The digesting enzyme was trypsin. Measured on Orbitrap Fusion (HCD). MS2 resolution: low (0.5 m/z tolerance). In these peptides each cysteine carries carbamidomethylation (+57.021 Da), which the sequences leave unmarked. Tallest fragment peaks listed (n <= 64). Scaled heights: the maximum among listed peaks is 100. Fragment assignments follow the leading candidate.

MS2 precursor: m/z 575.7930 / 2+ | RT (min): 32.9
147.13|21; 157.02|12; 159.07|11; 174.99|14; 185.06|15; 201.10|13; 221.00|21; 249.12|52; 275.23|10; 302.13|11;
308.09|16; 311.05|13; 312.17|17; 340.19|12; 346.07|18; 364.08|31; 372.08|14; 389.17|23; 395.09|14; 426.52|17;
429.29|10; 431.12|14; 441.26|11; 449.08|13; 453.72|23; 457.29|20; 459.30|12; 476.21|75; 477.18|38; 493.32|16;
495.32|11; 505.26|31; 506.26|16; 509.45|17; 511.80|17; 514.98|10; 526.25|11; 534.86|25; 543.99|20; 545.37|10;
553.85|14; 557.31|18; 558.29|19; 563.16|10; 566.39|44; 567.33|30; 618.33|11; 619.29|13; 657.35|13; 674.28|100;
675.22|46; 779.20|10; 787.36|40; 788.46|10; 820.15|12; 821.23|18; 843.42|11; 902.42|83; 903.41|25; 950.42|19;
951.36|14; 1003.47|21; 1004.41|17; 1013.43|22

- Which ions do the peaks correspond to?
  147.13 [y1+] | 275.23 [y3+] | 389.17 [y4+] | 476.21 [y5+] | 674.28 [y7+] | 787.36 [y8+] | 902.42 [y9+] | 1003.47 [y10+] | 249.12 [b2+] | 364.08 [b3+] | 201.10 [y2-NH3+] | 346.07 [b3-H2O+] | 221.00 [a2+] | 449.08 [a4+] | 558.29 [y6-NH3+ or b5-H2O+] | 657.35 [y7-NH3+ or b6-H2O+] | 566.39 [parent-H2O++] | 788.46 [y8+ 13C] | 903.41 [y9+ 13C]

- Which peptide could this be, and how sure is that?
  M[+15.9949]TDIVVSNGAK
Estimated confidence: very high
Lower-ranked matches: none

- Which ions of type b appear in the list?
  b2 and b3.

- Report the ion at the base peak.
  That's y7+ at m/z 674.28, in other words the last 7 residues (VVSNGAK), charge 1+.

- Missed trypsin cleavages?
  None present.